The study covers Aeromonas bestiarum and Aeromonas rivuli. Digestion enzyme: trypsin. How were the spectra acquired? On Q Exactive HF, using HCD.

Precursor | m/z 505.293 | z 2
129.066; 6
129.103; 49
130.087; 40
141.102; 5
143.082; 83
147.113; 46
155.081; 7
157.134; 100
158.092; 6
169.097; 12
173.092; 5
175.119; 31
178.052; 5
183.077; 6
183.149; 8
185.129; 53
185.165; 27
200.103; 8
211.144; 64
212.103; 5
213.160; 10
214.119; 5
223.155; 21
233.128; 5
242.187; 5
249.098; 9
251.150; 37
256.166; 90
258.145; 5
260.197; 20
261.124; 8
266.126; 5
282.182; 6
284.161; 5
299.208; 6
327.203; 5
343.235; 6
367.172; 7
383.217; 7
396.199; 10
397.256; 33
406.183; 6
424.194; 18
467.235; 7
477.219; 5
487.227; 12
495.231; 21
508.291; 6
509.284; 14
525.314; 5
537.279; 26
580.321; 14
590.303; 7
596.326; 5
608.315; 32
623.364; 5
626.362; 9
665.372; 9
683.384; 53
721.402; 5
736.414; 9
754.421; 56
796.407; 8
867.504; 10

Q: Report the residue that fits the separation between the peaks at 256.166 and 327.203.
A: gap=71.037; residue=alanine (A); residue mass=71.037

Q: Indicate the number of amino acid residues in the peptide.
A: 10 amino acid residues.

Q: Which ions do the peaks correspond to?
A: {"y1 +K": 147.113, "y2 +I": 260.197, "y3 +H": 397.256, "y4 +Q": 525.314, "y5 +T": 626.362, "y6 +G": 683.384, "y7 +A": 754.421, "y8 +L": 867.504, "b2 +AA": 143.082, "b3 +L": 256.166, "b4 +A": 327.203, "y1-18": 129.103, "y1-17": 130.087, "y2-18": 242.187, "y4-17": 508.291, "y6-18": 665.372, "y7-18": 736.414, "a4": 299.208, "internal TQH": 367.172, "internal GTQH": 424.194}

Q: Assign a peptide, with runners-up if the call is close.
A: AALAGTQHIK - 0.99

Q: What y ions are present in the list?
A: y1, y2, y3, y4, y5, y6, y7 and y8.

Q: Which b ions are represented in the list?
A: b2, b3 and b4.

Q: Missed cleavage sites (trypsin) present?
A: None present.